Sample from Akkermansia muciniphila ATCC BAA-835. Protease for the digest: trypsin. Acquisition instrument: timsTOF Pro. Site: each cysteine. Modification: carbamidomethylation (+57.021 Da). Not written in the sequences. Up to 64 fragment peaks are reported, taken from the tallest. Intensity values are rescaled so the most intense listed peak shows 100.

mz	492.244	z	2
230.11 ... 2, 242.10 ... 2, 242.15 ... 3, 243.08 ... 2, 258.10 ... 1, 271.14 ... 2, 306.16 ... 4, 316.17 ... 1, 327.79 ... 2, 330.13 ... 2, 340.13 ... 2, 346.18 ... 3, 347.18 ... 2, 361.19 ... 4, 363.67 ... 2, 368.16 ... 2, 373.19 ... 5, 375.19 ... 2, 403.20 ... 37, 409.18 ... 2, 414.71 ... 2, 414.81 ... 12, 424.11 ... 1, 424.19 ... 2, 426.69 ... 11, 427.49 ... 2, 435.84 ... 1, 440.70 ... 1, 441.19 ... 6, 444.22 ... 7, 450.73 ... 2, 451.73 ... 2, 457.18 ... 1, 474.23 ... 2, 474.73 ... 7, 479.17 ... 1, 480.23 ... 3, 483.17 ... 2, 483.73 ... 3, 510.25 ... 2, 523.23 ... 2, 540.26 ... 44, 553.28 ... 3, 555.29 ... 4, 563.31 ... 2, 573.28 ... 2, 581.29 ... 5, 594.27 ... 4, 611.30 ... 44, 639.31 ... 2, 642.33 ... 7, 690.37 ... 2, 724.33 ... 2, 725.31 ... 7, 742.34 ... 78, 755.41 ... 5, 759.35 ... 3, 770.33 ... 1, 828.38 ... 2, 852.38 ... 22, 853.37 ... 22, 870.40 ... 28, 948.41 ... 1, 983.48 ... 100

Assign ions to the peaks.
242.15: b2 | 346.18: y4 | 368.16: b8-NH3++ | 373.19: b3 | 403.20: y5 | 444.22: b4 | 483.73: p-NH3++ | 523.23: y6-NH3 | 540.26: y6 | 581.29: b5 | 594.27: y7-NH3 | 611.30: y7 | 725.31: y8-NH3 | 742.34: y8 | 853.37: y9-NH3 | 870.40: y9 | 983.48: p

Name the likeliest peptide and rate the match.
#1 IQMAHGGGGR [99%]